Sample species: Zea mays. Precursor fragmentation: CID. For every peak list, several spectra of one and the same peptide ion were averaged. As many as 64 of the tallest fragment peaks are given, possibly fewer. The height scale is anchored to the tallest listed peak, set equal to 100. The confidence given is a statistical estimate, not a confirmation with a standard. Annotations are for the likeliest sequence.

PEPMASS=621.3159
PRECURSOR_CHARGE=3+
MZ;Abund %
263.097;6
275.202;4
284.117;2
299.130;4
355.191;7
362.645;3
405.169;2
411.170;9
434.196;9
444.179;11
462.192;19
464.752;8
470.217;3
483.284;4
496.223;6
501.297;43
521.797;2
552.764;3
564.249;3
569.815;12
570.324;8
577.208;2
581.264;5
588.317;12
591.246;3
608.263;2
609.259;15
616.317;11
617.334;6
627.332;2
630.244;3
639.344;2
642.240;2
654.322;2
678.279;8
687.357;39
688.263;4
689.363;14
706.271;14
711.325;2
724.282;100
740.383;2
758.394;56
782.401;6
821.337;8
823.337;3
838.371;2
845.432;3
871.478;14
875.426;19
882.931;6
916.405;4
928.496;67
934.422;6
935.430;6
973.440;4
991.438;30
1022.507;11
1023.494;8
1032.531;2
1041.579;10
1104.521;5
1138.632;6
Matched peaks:
275.202	y2 +KK
501.297	y4 +PE
616.317	y5 +D
687.357	y6 +A
758.394	y7 +A
871.478	y8 +L
928.496	y9 +G
464.752	y9(2+)
1041.579	y10 +L
1138.632	y11 +P
569.815	y11(2+)
627.332	y12(2+) +D
782.401	y14(2+) +YF
882.931	y17(2+) +GGS
299.130	b4
462.192	b5 +Y
609.259	b6 +F
724.282	b7 +D
821.337	b8 +P
934.422	b9 +L
991.438	b10 +G
1104.521	b11 +L
483.284	y4-H2O
740.383	y7-H2O
444.179	b5-H2O
591.246	b6-H2O
706.271	b7-H2O
916.405	b9-H2O
434.196	a5
581.264	a6
263.097	internal-FD
284.117	internal-ADP
355.191	internal-PEK
470.217	internal-DPEK
570.324	y11(2+) M+1
935.430	b9 M+1
Rank 1: PGGSYFDPLGLAADPEKK
Confidence: secure
Alternative assignments: none found
Explained intensity: 80%